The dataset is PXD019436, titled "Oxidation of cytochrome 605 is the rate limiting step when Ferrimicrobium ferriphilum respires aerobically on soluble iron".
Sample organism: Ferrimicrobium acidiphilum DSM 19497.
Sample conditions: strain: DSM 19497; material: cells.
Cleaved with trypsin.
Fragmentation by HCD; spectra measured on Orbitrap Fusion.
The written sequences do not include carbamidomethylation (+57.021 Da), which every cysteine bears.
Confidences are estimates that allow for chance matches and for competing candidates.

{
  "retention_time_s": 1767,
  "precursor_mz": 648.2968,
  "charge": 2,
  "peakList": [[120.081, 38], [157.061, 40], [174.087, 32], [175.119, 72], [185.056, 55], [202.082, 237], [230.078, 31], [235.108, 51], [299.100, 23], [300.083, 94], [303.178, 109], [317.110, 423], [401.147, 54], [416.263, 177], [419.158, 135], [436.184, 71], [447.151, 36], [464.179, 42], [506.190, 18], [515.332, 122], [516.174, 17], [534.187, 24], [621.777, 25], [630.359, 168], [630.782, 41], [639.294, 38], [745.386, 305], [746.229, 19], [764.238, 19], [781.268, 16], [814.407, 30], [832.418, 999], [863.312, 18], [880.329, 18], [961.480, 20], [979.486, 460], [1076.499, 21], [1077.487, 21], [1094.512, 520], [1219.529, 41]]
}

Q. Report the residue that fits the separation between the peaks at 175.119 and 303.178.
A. The residue matching the gap of 128.059 is glutamine (Q), residue mass 128.059.

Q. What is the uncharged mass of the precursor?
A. From (m/z − 1.00728) × 2 we get 1294.579 Da.

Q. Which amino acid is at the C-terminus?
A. Arginine, R.

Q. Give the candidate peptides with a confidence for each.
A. SNDFSDDVIQR
Posterior probability: 99%
Not ruled out: none close

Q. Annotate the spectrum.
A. 120.08: immonium F, 174.09: a2, 175.12: y1, 185.06: b2-NH3, 202.08: b2, 230.08: int ND, 235.11: int FS, 299.10: b3-H2O, 300.08: b3-NH3, 303.18: y2, 317.11: b3, 416.26: y3, 436.18: a4, 447.15: b4-NH3, 464.18: b4, 515.33: y4, 534.19: b5-NH3, 630.36: y5, 639.29: prec-H2O++, 745.39: y6, 764.24: b7-NH3, 781.27: b7, 814.41: y7-H2O, 832.42: y7, 863.31: b8-NH3, 880.33: b8, 961.48: y8-H2O, 979.49: y8, 1076.50: y9-H2O, 1077.49: y9-NH3, 1094.51: y9

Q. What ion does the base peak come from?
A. m/z 832.418 corresponds to y7, i.e. the last 7 residues (SDDVIQR), charge 1+.

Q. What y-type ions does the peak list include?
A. y1, y2, y3, y4, y5, y6, y7, y8 and y9.

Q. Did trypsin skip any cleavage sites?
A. No.

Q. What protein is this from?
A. Cell wall synthesis protein Wag31 (divIVA, A0A0D8FTM7), residues 68 to 78.